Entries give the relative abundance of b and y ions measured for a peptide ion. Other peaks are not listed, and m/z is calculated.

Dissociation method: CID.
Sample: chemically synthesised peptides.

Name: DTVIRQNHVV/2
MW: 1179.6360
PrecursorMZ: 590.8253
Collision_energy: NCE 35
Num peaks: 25
217.082 2 b2
217.155 2 y2
293.171 1 b5 2+
316.150 1 b3
354.214 1 y3
357.201 1 b6 2+
376.712 1 y6 2+
414.222 1 b7 2+
429.234 1 b4
433.254 1 y7 2+
468.257 1 y4
482.752 100 b8 2+
482.788 100 y8 2+
532.286 86 b9 2+
533.312 15 y9 2+
585.336 1 b5
596.315 1 y5
713.394 2 b6
752.416 3 y6
827.437 10 b7
865.500 3 y7
964.496 11 b8
964.569 11 y8
1063.564 1 b9
1065.616 1 y9

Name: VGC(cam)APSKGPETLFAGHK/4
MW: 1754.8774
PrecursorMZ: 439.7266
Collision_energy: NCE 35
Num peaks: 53
138.082 1 y4 3+
147.113 2 y1
157.097 4 b2
171.100 1 y3 2+
187.104 1 y5 3+
206.619 1 y4 2+
224.799 1 y6 3+
280.153 6 y5 2+
284.172 2 y2
301.496 1 y8 3+
317.128 3 b3
336.695 3 y6 2+
341.193 5 y3
350.676 2 b7 2+
352.854 3 y10 3+
379.187 1 b8 2+
387.219 4 y7 2+
388.165 8 b4
395.552 2 y11 3+
412.230 15 y4
424.563 5 y12 3+
427.713 9 b9 2+
456.914 7 y13 3+
480.593 8 y14 3+
485.218 1 b5
492.234 3 b10 2+
500.267 2 y9 2+
528.777 8 y10 2+
533.936 40 y15 3+
537.265 6 b16 3+
542.758 10 b11 2+
552.944 100 y16 3+
559.299 21 y5
572.250 3 b6
592.825 2 y11 2+
599.300 2 b12 2+
636.341 2 y12 2+
672.383 1 y6
684.867 22 y13 2+
700.345 1 b7
708.353 1 b14 2+
720.386 10 y14 2+
736.864 1 b15 2+
757.366 1 b8
773.430 1 y7
800.401 1 y15 2+
805.393 1 b16 2+
854.419 1 b9
902.473 1 y8
983.461 1 b10
999.526 1 y9
1056.547 1 y10
1084.509 1 b11

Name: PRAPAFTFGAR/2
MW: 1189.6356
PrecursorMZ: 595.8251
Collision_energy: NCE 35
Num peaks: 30
175.119 5 y1
246.156 2 y2
247.148 1 b5 2+
254.161 34 b2
276.150 2 y5 2+
303.178 3 y3
320.682 2 b6 2+
325.198 10 b3
371.206 1 b7 2+
385.203 2 y7 2+
422.251 2 b4
433.730 9 y8 2+
444.740 1 b8 2+
450.246 8 y4
469.248 4 y9 2+
473.251 6 b9 2+
493.288 6 b5
508.769 9 b10 2+
547.299 15 y10 2+
551.294 15 y5
640.357 10 b6
698.362 10 y6
741.404 9 b7
769.399 7 y7
866.452 74 y8
888.473 14 b8
937.489 100 y9
945.494 11 b9
1016.531 27 b10
1093.590 1 y10

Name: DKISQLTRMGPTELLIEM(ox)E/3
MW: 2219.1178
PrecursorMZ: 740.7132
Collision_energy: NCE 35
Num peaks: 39
222.626 1 b4 2+
244.129 1 b2
295.096 7 y2
343.198 1 b6 2+
357.213 1 b3
424.138 11 y3
444.245 1 b4
471.772 1 b8 2+
537.222 7 y4
537.292 7 b9 2+
565.803 2 b10 2+
572.304 1 b5
614.329 2 b11 2+
650.307 5 y5
664.853 3 b12 2+
685.388 5 b6
729.375 4 b13 2+
763.391 2 y6
768.376 2 y13 2+
785.917 14 b14 2+
786.436 14 b7
824.918 2 y14 2+
842.459 44 b15 2+
888.947 3 y15 2+
892.433 2 y7
899.001 100 b16 2+
932.463 2 y16 2+
942.537 1 b8
963.522 58 b17 2+
989.005 2 y17 2+
993.481 2 y8
1037.040 32 b18 2+
1073.577 1 b9
1090.534 1 y9
1130.599 1 b10
1147.555 1 y10
1227.651 1 b11
1328.699 1 b12
1570.826 1 b14

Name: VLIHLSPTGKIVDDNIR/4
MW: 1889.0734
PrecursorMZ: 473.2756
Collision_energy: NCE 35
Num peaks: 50
175.119 2 y1
213.160 34 b2
232.155 1 b4 2+
259.140 2 y4 2+
288.203 4 y2
326.244 1 b3
332.213 24 b6 2+
349.550 1 b10 3+
366.188 4 y6 2+
380.739 5 b7 2+
387.245 2 b11 3+
402.246 6 y3
409.895 83 y11 3+
420.268 1 b12 3+
422.730 4 y7 2+
431.263 2 b8 2+
438.905 8 y12 3+
458.610 3 b13 3+
459.774 8 b9 2+
463.303 9 b4
476.600 1 y13 3+
486.777 1 y8 2+
515.288 13 y9 2+
517.273 11 y4
522.286 10 y14 3+
523.821 4 b10 2+
534.966 1 b15 3+
565.812 8 y10 2+
576.387 4 b5
580.364 5 b11 2+
597.676 100 y16 3+
614.338 54 y11 2+
629.898 1 b12 2+
632.300 7 y5
657.854 12 y12 2+
663.419 15 b6
687.411 1 b13 2+
714.396 17 y13 2+
731.368 3 y6
744.925 1 b14 2+
760.472 1 b7
782.926 1 y14 2+
844.452 2 y7
858.488 1 b16 2+
861.519 1 b8
918.541 1 b9
972.547 1 y8
1029.569 1 y9
1046.636 1 b10
1159.720 1 b11

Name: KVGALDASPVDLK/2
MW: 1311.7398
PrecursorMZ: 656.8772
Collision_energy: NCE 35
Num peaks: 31
228.171 5 b2
260.197 42 y2
285.192 2 b3
328.192 2 b7 2+
329.692 1 y6 2+
356.229 4 b4
365.211 1 y7 2+
371.708 1 b8 2+
375.224 8 y3
420.235 1 b9 2+
469.313 11 b5
469.769 11 b10 2+
474.292 1 y4
479.266 1 y9 2+
527.282 4 b11 2+
543.295 1 y11 2+
571.345 19 y5
583.824 1 b12 2+
584.340 23 b6
592.830 7 y12 2+
729.414 35 y7
742.409 17 b8
839.462 1 b9
844.441 32 y8
938.531 10 b10
957.525 25 y9
1028.562 5 y10
1053.557 100 b11
1085.584 50 y11
1166.642 20 b12
1184.652 29 y12

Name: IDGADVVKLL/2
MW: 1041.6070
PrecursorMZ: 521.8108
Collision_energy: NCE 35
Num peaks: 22
229.118 37 b2
245.186 39 y2
286.140 14 b3
286.213 14 y5 2+
357.177 20 b4
373.281 72 y3
379.245 1 y7 2+
399.721 8 b8 2+
407.755 5 y8 2+
456.263 45 b9 2+
465.269 2 y9 2+
472.204 100 b5
472.349 100 y4
571.272 67 b6
571.418 67 y5
670.341 50 b7
686.445 75 y6
757.482 9 y7
798.436 66 b8
814.503 93 y8
911.520 67 b9
929.530 25 y9

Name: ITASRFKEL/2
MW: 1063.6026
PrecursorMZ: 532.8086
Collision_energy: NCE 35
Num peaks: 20
215.139 14 b2
261.145 3 y2
265.158 1 b5 2+
286.176 1 b3
373.208 1 b4
389.239 4 y3
390.224 2 y6 2+
402.740 7 b7 2+
425.743 28 y7 2+
467.261 100 b8 2+
476.267 99 y8 2+
529.309 1 b5
536.308 1 y4
676.378 6 b6
692.409 6 y5
779.441 14 y6
804.473 56 b7
850.478 63 y7
933.515 5 b8
951.526 17 y8

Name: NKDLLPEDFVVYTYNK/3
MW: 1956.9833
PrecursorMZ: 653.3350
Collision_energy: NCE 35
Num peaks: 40
243.145 3 b2
261.156 19 y2
263.137 1 y4 2+
341.200 1 b6 2+
344.669 2 y5 2+
358.172 1 b3
394.203 8 y6 2+
424.219 22 y3
443.737 4 y7 2+
463.235 3 b8 2+
471.256 11 b4
517.271 3 y8 2+
525.267 27 y4
536.769 19 b9 2+
574.785 2 y9 2+
584.340 55 b5
586.303 52 b10 2+
635.838 65 b11 2+
639.306 4 y10 2+
681.393 1 b6
687.832 44 y11 2+
688.330 100 y5
717.369 20 b12 2+
744.374 5 y12 2+
767.893 30 b13 2+
787.398 67 y6
800.917 2 y13 2+
810.436 1 b7
849.425 16 b14 2+
858.430 2 y14 2+
886.467 19 y7
922.477 8 y15 2+
925.463 7 b8
1033.535 2 y8
1072.531 11 b9
1148.562 1 y9
1171.599 8 b10
1270.668 2 b11
1374.658 1 y11
1433.731 1 b12

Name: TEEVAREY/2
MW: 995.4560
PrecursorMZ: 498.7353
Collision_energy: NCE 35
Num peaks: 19
182.081 7 y1
231.098 47 b2
269.635 1 y4 2+
311.124 4 y2
319.169 1 y5 2+
343.677 1 b6 2+
360.140 23 b3
383.690 2 y6 2+
408.198 8 b7 2+
448.211 1 y7 2+
459.209 23 b4
467.225 20 y3
530.246 5 b5
538.262 54 y4
637.330 38 y5
686.347 17 b6
766.373 100 y6
815.389 18 b7
895.416 1 y7

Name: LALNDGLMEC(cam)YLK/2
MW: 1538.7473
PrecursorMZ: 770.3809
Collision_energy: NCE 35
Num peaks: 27
260.197 3 y2
298.213 5 b3
412.255 5 b4
422.191 1 y6 2+
423.260 9 y3
507.243 1 y8 2+
527.282 21 b5
564.757 1 y9 2+
583.291 40 y4
584.304 13 b6
621.778 7 y10 2+
678.320 58 y11 2+
697.388 11 b7
712.333 57 y5
713.839 23 y12 2+
828.428 6 b8
843.374 100 y6
956.458 19 y7
957.471 14 b9
1013.479 81 y8
1117.502 3 b10
1128.506 43 y9
1242.549 50 y10
1280.565 5 b11
1355.633 12 y11
1393.649 10 b12
1426.671 2 y12